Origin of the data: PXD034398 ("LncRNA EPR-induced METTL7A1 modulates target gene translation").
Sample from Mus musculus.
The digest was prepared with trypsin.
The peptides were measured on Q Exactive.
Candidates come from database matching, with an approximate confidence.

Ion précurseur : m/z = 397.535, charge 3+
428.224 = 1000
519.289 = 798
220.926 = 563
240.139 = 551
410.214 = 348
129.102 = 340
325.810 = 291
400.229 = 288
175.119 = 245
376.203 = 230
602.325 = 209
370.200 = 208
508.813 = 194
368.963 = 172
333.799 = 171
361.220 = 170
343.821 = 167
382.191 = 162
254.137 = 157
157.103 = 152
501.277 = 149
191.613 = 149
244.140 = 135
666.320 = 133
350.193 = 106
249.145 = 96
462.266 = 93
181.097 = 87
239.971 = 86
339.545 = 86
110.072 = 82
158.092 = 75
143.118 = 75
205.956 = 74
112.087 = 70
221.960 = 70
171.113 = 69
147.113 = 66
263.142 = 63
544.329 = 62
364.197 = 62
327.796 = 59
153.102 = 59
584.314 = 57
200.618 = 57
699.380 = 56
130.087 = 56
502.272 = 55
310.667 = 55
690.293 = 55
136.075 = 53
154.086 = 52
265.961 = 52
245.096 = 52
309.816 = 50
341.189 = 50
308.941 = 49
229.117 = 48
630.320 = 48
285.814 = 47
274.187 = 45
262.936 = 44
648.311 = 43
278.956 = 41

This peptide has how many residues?
It contains 11 residues.

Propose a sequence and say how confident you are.
RSPSPM[Oxidation]GTSVR [0.99]

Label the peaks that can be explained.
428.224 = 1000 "b4"
519.289 = 798 "y5"
220.926 = 563 "?"
240.139 = 551 "?"
410.214 = 348 "b4-H2O"
129.102 = 340 "?"
325.810 = 291 "?"
400.229 = 288 "a4"
175.119 = 245 "y1"
376.203 = 230 "precursor-CH4SO+++"
602.325 = 209 "y6-CH4SO"
370.200 = 208 "?"
508.813 = 194 "?"
368.963 = 172 "?"
333.799 = 171 "?"
361.220 = 170 "y3"
343.821 = 167 "?"
382.191 = 162 "y7++"
254.137 = 157 "b5-H2O++"
157.103 = 152 "?"
501.277 = 149 "y5-H2O"
191.613 = 149 "?"
244.140 = 135 "b2"
666.320 = 133 "y6"
350.193 = 106 "y7-CH4SO++"
249.145 = 96 "?"
462.266 = 93 "y4"
181.097 = 87 "?"
239.971 = 86 "?"
339.545 = 86 "?"
110.072 = 82 "?"
158.092 = 75 "y1-NH3"
143.118 = 75 "?"
205.956 = 74 "?"
112.087 = 70 "Imm-R-NH3"
221.960 = 70 "?"
171.113 = 69 "?"
147.113 = 66 "?"
263.142 = 63 "b5++"
544.329 = 62 "?"
364.197 = 62 "?"
327.796 = 59 "?"
153.102 = 59 "?"
584.314 = 57 "?"
200.618 = 57 "?"
699.380 = 56 "y7-CH4SO"
130.087 = 56 "?"
502.272 = 55 "?"
310.667 = 55 "?"
690.293 = 55 "?"
136.075 = 53 "?"
154.086 = 52 "?"
265.961 = 52 "?"
245.096 = 52 "?"
309.816 = 50 "?"
341.189 = 50 "b3"
308.941 = 49 "?"
229.117 = 48 "?"
630.320 = 48 "?"
285.814 = 47 "?"
274.187 = 45 "y2"
262.936 = 44 "?"
648.311 = 43 "y6-H2O"
278.956 = 41 "?"

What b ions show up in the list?
b2, b3, b4 and b5.

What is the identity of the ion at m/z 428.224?
The signal at m/z 428.224 corresponds to b4, namely the first 4 residues (RSPS), charge 1+.

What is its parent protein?
Pleckstrin homology-like domain family B member 2 (Phldb2, Q8K1N2), residues 70 to 80.